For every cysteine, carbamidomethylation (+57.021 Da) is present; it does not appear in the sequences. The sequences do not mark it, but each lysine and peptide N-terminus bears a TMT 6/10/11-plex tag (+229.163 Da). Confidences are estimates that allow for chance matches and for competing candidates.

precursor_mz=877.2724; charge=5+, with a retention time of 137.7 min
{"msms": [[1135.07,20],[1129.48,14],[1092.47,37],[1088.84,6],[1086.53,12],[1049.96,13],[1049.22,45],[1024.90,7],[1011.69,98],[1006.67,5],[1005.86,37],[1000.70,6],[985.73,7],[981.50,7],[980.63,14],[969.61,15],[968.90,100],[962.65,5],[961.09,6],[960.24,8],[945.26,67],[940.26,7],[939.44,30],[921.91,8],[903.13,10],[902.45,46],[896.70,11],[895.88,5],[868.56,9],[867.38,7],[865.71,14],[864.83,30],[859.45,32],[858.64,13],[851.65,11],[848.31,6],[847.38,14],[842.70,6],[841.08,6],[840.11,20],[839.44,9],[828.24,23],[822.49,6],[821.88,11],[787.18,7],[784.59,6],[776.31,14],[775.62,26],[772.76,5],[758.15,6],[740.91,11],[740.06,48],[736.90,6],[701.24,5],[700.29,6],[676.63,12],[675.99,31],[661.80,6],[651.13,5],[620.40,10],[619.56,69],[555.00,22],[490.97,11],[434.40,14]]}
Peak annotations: 651.13 y(10)^2+, 758.15 y(12)^2+ +DV, 985.73 y(16)^2+, 821.88 y(20)^3+, 902.45 y(22)^3+ +IQ, 945.26 y(23)^3+ +Q, 968.90 y(24)^3+ +A, 1049.22 y(26)^3+ +LQ, 867.38 b(5), 434.40 b(5)^2+, 980.63 b(6) +I, 490.97 b(6)^2+, 555.00 b(7)^2+ +Q, 619.56 b(8)^2+ +E, 675.99 b(9)^2+ +L, 740.06 b(10)^2+ +Q, 775.62 b(11)^2+ +A, 960.24 b(14)^2+ +QIQ, 864.83 y(21)^3+ or y(14)^2+, 981.50 b(6) isotope
Best match: LHEEEIQELQAQIQEQHVQIDVDVSKPDLTAALR picked at isotope +1, probability 75%; LHEEEIQELQAQ[Deamidated]IQEQHVQIDVDVSKPDLTAALR, probability 5%

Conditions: Origin (species): Homo sapiens. The enzyme used for digestion was trypsin. Fragmentation by CID; spectra measured on Orbitrap Fusion Lumos. Expect fragment mass errors of up to 0.5 m/z.